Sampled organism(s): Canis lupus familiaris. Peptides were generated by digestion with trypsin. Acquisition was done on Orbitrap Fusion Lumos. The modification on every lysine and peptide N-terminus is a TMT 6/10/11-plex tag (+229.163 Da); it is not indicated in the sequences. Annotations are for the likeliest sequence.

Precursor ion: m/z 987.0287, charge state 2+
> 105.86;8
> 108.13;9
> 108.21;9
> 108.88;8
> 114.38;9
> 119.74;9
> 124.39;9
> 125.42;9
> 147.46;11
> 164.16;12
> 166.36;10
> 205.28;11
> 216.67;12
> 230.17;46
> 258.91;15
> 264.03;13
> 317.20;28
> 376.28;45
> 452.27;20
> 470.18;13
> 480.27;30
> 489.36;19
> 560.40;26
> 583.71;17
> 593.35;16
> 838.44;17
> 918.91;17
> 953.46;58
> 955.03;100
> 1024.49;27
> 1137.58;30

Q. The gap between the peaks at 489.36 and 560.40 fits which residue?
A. The distance between the peaks is 71.04, which fits the residue mass of alanine (A), 71.04.

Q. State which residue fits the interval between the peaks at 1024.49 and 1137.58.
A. The distance between the peaks is 113.09, which fits the residue mass of leucine or isoleucine (L/I), 113.08.

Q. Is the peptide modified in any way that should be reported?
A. Reportable modification: yes; oxidation on M9.

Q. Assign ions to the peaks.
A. 376.28 [y(1)+ +K] | 489.36 [y(2)+ +I] | 560.40 [y(3)+ +A] | 317.20 [b(1)+ +S] | 480.27 [b(2)+ +Y] | 593.35 [b(3)+ +L] | 838.44 [b(5)+ +NM] | 953.46 [b(6)+ +D] | 1024.49 [b(7)+ +A] | 1137.58 [b(8)+ +I] | 452.27 [a(2)+] | 955.03 [prec-CH4SO++] | 230.17 [tag ion]

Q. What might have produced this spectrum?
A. SYLNMDAIM[Oxidation]EAIK, 99%

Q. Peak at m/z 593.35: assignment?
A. The ion b(3)+ gives the peak at m/z 593.35; it corresponds to the first 3 residues (SYL), charge 1+.

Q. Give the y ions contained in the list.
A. y1, y2 and y3.

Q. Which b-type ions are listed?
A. b1, b2, b3, b5, b6, b7 and b8.

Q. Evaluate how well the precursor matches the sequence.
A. Compared with the calculated m/z (987.0280), the error amounts to +0.7 ppm.